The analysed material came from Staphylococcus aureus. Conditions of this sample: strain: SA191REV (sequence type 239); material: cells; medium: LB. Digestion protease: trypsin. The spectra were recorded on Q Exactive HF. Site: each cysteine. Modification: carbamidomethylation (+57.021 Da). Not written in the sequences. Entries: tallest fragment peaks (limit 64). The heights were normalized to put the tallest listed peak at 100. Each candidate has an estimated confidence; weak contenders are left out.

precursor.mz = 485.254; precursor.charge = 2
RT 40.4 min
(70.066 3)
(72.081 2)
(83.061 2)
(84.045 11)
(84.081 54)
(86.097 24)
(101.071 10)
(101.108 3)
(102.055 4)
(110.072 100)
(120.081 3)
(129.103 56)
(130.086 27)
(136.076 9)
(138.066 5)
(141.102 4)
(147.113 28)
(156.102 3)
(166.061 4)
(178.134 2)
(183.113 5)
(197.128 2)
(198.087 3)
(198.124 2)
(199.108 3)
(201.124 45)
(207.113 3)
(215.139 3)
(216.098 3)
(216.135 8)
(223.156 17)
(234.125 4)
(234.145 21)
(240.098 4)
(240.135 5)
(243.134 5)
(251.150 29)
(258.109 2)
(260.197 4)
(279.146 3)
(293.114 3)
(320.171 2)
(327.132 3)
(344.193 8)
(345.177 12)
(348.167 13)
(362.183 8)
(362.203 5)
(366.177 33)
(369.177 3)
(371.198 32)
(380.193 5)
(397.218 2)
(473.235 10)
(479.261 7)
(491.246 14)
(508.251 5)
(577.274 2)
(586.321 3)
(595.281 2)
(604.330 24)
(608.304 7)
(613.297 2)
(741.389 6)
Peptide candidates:
  DLHLEQSK, 50%
  DLHIEQSK, 50%
Fragment matches (best match): 84.045 (imm E-H2O); 84.081 (imm K-NH3); 86.097 (imm L/I); 101.071 (imm Q); 101.108 (imm K); 102.055 (imm E); 110.072 (imm H); 129.103 (y1-H2O); 130.086 (y1-NH3); 147.113 (y1); 198.087 (QS-H2O internal); 201.124 (a2); 215.139 (LE-CO internal); 216.098 (QS internal); 216.135 (y2-H2O); 223.156 (LH-CO internal); 234.145 (y2); 240.098 (EQ-H2O internal); 240.135 (b4(2+)); 243.134 (LE internal); 251.150 (LH internal); 258.109 (EQ internal); 344.193 (y3-H2O); 345.177 (y3-NH3); 348.167 (b3-H2O); 362.183 (HLE-H2O internal); 362.203 (y3); 366.177 (b3); 371.198 (y6(2+)); 380.193 (HLE internal); 473.235 (y4-H2O); 479.261 (b4); 491.246 (y4); 508.251 (HLEQ internal); 586.321 (y5-H2O); 604.330 (y5); 608.304 (b5); 741.389 (y6)